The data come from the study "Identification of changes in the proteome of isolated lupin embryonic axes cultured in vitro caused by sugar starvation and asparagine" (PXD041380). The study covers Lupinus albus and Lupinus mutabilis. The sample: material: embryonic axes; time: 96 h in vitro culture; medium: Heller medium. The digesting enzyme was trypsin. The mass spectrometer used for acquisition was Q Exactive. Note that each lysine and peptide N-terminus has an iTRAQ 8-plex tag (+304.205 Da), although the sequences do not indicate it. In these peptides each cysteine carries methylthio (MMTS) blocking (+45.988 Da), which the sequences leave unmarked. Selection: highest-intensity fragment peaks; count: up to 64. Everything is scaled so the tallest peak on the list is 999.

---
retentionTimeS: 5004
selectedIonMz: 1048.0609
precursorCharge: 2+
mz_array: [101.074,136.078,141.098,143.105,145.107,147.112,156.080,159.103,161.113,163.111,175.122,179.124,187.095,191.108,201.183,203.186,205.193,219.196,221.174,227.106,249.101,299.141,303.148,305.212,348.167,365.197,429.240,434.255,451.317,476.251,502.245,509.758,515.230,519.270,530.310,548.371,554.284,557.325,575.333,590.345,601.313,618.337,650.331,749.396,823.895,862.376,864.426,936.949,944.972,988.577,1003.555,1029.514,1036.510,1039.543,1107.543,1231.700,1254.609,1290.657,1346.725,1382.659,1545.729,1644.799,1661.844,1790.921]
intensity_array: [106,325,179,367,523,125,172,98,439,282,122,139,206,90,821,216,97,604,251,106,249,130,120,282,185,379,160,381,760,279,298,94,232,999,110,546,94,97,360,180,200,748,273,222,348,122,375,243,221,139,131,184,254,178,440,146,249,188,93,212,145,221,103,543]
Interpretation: ESEVDTAAFQYVK (99%)
Elemental formula: C80[13C]14H147N21[15N]2O30; Calculated monoisotopic mass: 2094.1095 Da; Precursor mass error: -1.1 ppm; Share of listed intensity explained: 29%; Bonds covered: 10 of 12; Measured neutral mass: 2094.107 Da
Annotation: {"136.078": "Y immonium", "305.212": "intact tag", "434.255": "b1", "451.317": "y1", "530.310": "y6^2", "650.331": "b3", "749.396": "b4", "864.426": "b5", "988.577": "y5", "1036.510": "b7", "1039.543": "prec-NH3^2", "1107.543": "b8", "1231.700": "y8", "1254.609": "b9", "1346.725": "y9", "1382.659": "b10", "1545.729": "b11", "1644.799": "b12", "1661.844": "y12"}